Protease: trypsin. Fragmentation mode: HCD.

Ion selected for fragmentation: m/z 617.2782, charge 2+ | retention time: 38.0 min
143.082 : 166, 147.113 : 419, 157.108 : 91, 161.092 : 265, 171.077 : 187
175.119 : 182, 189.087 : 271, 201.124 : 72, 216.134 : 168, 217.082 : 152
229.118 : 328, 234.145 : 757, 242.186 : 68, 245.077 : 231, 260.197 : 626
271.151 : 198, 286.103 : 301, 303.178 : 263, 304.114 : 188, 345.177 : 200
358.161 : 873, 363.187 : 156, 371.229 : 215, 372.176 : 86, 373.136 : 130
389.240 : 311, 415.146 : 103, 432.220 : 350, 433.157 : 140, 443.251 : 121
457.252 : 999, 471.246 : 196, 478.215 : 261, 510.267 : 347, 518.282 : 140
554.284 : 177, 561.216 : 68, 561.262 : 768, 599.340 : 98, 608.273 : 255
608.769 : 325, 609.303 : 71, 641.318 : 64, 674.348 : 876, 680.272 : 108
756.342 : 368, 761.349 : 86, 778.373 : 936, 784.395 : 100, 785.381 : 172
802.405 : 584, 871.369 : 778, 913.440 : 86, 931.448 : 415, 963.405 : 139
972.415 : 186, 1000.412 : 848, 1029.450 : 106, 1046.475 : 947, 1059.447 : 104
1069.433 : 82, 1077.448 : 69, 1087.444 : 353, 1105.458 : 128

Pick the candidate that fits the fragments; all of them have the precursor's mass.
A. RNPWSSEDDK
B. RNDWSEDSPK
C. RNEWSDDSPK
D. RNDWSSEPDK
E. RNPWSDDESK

Answer: E
The b and y ion matches total 9 for A, 5 for B, 6 for C, 6 for D and 14 for E.

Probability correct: 0.99
Fragment matches:
mz,ion
147.11,y_1
216.13,y_2-H2O
234.15,y_2
271.15,b_2
345.18,y_3-H2O
363.19,y_3
478.22,y_4
554.28,b_4
608.27,precursor-H2O^2
608.77,precursor-NH3^2
641.32,b_5
680.27,y_6
756.34,b_6
871.37,b_7
963.41,y_8
972.42,a_8
1000.41,b_8
1059.45,y_9-H2O
1069.43,b_9-H2O
1077.45,y_9
1087.44,b_9
Probably co-isolated: STDEQLEEQR, charge 2, m/z 617.78; its peaks: y_1 175.12, b_2 189.09, y_2 303.18, b_3 304.11, y_3 432.22, b_4 433.16, b_5 561.22, y_4 561.26, y_5 674.35, y_6 802.41, y_7 931.45, y_8 1046.48